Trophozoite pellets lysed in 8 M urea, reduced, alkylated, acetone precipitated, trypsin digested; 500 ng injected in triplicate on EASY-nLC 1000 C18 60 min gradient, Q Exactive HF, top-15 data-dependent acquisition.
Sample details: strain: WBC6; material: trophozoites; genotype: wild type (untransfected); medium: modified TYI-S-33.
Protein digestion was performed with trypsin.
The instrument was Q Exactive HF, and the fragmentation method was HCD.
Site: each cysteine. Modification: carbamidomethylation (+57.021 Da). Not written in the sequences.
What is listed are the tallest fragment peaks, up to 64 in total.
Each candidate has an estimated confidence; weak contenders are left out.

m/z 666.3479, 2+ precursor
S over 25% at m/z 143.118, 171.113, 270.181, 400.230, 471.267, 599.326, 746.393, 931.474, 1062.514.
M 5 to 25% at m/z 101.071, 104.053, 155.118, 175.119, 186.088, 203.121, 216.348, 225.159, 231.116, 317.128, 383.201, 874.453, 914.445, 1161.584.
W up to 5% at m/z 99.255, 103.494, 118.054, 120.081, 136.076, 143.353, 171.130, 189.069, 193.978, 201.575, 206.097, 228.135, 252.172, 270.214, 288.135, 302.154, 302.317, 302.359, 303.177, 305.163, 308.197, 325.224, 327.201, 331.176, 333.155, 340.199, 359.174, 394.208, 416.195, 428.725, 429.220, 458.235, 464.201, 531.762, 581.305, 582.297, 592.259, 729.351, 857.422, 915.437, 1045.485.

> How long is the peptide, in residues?
Its length is 12 residues.

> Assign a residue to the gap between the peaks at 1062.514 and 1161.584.
A gap of 99.070 fits valine (V), residue mass 99.068.

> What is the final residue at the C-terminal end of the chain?
Arginine [R].

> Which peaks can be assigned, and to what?
| m/z | ion |
|---|---|
| 175.119 | y1 |
| 303.177 | y2 |
| 400.230 | y3 |
| 471.267 | y4 |
| 599.326 | y5 |
| 746.393 | y6 |
| 874.453 | y7 |
| 931.474 | y8 |
| 1062.514 | y9 |
| 531.762 | y9++ |
| 1161.584 | y10 |
| 171.113 | b2 |
| 270.181 | b3 |
| 383.201 | y3-NH3 |
| 582.297 | y5-NH3 |
| 857.422 | y7-NH3 |
| 429.220 | y7-NH3++ |
| 1045.485 | y9-NH3 |
| 252.172 | b3-H2O |
| 915.437 | b9-NH3 |
| 143.118 | a2 |
| 186.088 | internal GQ |
| 189.069 | internal MG |
| 203.121 | internal VM-CO |
| 231.116 | internal VM |
| 288.135 | internal VMG |
| 317.128 | internal MGQ |
| 333.155 | internal GQF |
| 416.195 | internal VMGQ |
| 101.071 | imm(Q) |
| 104.053 | imm(M) |
| 120.081 | imm(F) |

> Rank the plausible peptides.
GIVMGQFQAPQR
Confidence in the match: 99%
Next best: none in contention

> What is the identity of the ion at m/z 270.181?
What appears at m/z 270.181 is b3, namely the first 3 residues (GIV), charge 1+.

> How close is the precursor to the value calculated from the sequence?
The expected m/z is 666.3481, making the error -0.3 ppm.